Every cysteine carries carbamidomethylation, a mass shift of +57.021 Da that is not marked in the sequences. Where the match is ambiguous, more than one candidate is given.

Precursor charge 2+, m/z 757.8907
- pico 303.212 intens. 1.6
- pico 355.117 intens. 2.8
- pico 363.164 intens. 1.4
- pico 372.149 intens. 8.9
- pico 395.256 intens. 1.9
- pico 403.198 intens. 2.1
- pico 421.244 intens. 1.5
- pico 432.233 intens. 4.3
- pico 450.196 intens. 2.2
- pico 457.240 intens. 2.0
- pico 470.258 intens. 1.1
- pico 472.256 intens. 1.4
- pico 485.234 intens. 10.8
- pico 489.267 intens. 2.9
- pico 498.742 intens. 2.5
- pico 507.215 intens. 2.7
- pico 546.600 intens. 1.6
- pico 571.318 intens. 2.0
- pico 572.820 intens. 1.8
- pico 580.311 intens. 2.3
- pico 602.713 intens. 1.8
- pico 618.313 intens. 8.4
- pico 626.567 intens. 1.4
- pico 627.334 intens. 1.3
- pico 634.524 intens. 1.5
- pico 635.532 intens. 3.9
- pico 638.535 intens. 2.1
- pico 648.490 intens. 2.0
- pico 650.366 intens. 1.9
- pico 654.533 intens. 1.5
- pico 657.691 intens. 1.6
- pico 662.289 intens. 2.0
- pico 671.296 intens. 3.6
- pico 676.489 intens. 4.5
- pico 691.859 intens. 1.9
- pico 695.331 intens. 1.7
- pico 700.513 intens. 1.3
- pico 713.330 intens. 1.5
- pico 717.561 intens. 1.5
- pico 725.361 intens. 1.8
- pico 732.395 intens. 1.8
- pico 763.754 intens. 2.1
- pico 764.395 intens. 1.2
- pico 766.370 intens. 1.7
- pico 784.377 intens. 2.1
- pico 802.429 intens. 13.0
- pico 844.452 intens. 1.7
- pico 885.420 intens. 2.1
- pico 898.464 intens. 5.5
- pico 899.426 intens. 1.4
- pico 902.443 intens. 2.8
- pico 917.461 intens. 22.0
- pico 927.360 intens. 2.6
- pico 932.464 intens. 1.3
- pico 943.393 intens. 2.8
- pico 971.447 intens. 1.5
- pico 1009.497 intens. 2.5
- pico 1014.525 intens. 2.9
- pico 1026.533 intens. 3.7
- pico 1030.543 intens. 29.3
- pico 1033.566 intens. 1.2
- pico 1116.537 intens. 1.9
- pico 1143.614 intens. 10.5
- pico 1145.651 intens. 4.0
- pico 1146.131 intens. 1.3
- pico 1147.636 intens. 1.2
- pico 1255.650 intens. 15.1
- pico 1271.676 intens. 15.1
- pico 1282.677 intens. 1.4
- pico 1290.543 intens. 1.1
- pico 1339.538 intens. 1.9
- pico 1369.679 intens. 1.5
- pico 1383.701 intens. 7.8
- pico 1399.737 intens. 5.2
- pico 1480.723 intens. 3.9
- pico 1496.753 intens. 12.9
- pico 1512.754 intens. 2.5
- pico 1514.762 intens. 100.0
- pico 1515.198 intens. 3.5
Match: DQQIIDAIEGERK
Probability correct: 99%
Not ruled out: none close
Modifications: none
Chemical formula: C63H107N19O24
Theoretical neutral mass: 1513.7736 Da
Precursor error: -4.5 ppm
Bond coverage: 10 of 12
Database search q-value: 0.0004
Observed mass: 1513.767 Da
Order not shown by the fragments: G10-E11, R12-K13
Ions assigned:
| m/z | ion |
|---|---|
| 303.212 | y2 |
| 355.117 | b3-NH3 |
| 372.149 | b3 |
| 470.258 | int(QIID) |
| 472.256 | y4-NH3 |
| 485.234 | b4 |
| 489.267 | y4 |
| 580.311 | b5-H2O |
| 618.313 | y5 |
| 627.334 | y11-H2O++ |
| 691.859 | y12-NH3++ |
| 695.331 | b6-H2O |
| 713.330 | b6 |
| 766.370 | b7-H2O |
| 784.377 | b7 |
| 802.429 | y7 |
| 917.461 | y8 |
| 1030.543 | y9 |
| 1143.614 | y10 |
| 1271.676 | y11 |
| 1399.737 | y12 |
| 1514.762 | precursor |

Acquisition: For digestion, trypsin was used. Run on timsTOF Pro.